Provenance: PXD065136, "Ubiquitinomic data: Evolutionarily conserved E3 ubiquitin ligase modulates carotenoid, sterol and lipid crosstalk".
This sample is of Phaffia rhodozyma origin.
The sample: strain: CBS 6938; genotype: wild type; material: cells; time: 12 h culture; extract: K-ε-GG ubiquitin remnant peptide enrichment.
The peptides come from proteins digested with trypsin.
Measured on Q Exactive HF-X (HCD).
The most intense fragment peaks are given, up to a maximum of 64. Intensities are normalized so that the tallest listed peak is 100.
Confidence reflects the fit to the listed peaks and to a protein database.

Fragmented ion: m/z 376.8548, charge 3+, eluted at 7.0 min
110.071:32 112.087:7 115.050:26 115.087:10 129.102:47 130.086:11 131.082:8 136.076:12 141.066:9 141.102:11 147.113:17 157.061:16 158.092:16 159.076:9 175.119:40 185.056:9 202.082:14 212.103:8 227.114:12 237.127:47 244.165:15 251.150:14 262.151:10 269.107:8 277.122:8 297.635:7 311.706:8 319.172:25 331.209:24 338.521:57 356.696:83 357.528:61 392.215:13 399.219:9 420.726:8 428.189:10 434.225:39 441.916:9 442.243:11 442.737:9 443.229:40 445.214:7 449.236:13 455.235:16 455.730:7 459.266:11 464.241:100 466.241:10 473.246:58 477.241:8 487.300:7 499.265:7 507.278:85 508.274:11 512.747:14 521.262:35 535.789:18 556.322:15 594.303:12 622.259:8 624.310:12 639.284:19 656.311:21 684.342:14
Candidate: SNSRPNPGSGR
Confidence: 99%
Mods: none; Calculated mass: 1127.5432 Da; Error: -0.5 ppm; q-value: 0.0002; Stretches of unproven order: P5-N6, P7-G8, S9-G10
Annotated peaks:
175.119 → y1+
319.172 → y3+
473.246 → y5+
237.127 → y5++
684.342 → y7+
420.726 → y8++
464.241 → y9++
521.262 → y10++
202.082 → b2+
445.214 → b4+
656.311 → b6+
158.092 → y1-NH3+
455.235 → y5-H2O+
455.730 → y9-NH3++
512.747 → y10-NH3++
185.056 → b2-NH3+
428.189 → b4-NH3+
639.284 → b6-NH3+
112.087 → imm R-NH3